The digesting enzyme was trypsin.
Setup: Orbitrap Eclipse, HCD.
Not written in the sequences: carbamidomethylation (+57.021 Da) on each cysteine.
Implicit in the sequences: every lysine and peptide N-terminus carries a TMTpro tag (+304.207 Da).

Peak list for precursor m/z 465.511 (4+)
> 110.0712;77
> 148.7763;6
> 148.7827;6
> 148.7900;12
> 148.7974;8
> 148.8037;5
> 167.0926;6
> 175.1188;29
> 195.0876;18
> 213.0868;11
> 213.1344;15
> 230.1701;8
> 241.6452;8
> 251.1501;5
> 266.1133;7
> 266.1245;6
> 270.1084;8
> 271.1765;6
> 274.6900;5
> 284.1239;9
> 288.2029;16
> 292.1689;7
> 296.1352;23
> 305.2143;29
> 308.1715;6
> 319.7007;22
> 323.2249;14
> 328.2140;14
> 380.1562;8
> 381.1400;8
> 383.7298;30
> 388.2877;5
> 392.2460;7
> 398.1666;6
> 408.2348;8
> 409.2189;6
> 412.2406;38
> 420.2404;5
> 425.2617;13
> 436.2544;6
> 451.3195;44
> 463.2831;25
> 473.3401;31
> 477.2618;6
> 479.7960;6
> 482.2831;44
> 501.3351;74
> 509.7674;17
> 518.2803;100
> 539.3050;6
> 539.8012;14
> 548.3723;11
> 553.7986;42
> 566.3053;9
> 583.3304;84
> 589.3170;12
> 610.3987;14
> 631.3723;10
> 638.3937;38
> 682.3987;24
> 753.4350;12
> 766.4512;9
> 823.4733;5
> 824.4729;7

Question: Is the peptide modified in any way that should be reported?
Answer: Negative.

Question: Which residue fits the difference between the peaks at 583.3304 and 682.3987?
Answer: The gap comes to 99.0683. The residue that fits is valine (V), residue mass 99.0684.

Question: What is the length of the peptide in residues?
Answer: Length: 15 residues.

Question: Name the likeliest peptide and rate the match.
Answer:
1) PVHQGPDAAVTGHIR (prob. 99%)

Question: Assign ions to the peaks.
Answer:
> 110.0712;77 immonium H
> 148.7763;6 ?
> 148.7827;6 ?
> 148.7900;12 ?
> 148.7974;8 ?
> 148.8037;5 ?
> 167.0926;6 int. GH-CO
> 175.1188;29 y(1)+
> 195.0876;18 int. GH
> 213.0868;11 int. PD
> 213.1344;15 y(3)++
> 230.1701;8 ?
> 241.6452;8 y(4)++
> 251.1501;5 int. HI
> 266.1133;7 ?
> 266.1245;6 int. HQ
> 270.1084;8 int. GPD
> 271.1765;6 y(2)-NH3+
> 274.6900;5 ?
> 284.1239;9 int. PDA
> 288.2029;16 y(2)+
> 292.1689;7 y(5)++
> 296.1352;23 int. TGH
> 305.2143;29 whole tag
> 308.1715;6 int. GHI
> 319.7007;22 b(3)++
> 323.2249;14 ?
> 328.2140;14 ?
> 380.1562;8 ?
> 381.1400;8 ?
> 383.7298;30 b(4)++
> 388.2877;5 ?
> 392.2460;7 ?
> 398.1666;6 int. QGPD
> 408.2348;8 y(3)-NH3+
> 409.2189;6 int. TGHI
> 412.2406;38 b(5)++
> 420.2404;5 ?
> 425.2617;13 y(3)+
> 436.2544;6 ?
> 451.3195;44 ?
> 463.2831;25 ?
> 473.3401;31 a(2)+
> 477.2618;6 ?
> 479.7960;6 ?
> 482.2831;44 y(4)+
> 501.3351;74 b(2)+
> 509.7674;17 b(7)-NH3++
> 518.2803;100 b(7)++
> 539.3050;6 ?
> 539.8012;14 ?
> 548.3723;11 ?
> 553.7986;42 b(8)++
> 566.3053;9 y(5)-NH3+
> 583.3304;84 y(5)+
> 589.3170;12 b(9)++
> 610.3987;14 a(3)+
> 631.3723;10 ?
> 638.3937;38 b(3)+
> 682.3987;24 y(6)+
> 753.4350;12 y(7)+
> 766.4512;9 b(4)+
> 823.4733;5 b(5)+
> 824.4729;7 y(8)+

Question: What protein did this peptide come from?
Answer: Coatomer subunit beta (Copb1, Q9JIF7), residues 914 to 928.

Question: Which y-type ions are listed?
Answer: y1, y2, y3, y4, y5, y6, y7 and y8.